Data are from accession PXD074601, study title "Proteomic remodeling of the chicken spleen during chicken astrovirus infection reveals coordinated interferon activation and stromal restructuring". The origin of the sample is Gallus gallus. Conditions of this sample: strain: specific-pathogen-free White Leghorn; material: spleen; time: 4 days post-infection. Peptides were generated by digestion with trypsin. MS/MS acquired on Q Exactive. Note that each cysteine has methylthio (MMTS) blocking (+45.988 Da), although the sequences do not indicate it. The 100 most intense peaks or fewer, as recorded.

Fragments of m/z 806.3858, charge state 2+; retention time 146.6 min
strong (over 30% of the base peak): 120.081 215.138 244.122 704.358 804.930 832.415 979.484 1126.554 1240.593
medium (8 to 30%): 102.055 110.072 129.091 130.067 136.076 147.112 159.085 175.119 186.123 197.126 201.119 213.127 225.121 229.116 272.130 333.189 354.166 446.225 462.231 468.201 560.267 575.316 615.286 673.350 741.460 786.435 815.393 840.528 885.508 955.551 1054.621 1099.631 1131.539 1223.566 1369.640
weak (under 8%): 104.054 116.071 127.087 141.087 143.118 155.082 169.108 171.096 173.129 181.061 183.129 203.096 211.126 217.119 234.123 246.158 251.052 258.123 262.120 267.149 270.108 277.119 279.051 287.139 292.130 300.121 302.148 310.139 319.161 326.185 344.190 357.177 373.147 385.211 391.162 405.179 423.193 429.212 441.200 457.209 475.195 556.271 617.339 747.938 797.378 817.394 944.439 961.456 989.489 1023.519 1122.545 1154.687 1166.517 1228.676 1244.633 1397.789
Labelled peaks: 102.06 = a1 | 120.08 = imm F | 175.12 = y1 | 215.14 = a2 | 225.12 = b2-H2O | 234.12 = internal NF-CO | 246.16 = y2 | 262.12 = internal NF | 333.19 = y3 | 354.17 = b3-H2O | 357.18 = internal LEN | 391.16 = internal ENF | 405.18 = internal FQE | 462.23 = y4 | 575.32 = y5 | 704.36 = y6 | 797.38 = precursor-H2O++ | 815.39 = y7-NH3 | 832.42 = y7 | 979.48 = y8 | 1126.55 = y9 | 1223.57 = y10-NH3 | 1240.59 = y10 | 1369.64 = y11
Putative peptide: ELENFFQELESAR (0.99)
Calculated monoisotopic mass: 1610.7577 Da; Backbone bonds with an ion: 11 of 12; From protein: Calretinin (CALB2, P07090); Position in protein: 38-50; Species: Gallus gallus; Observed mass: 1610.757 Da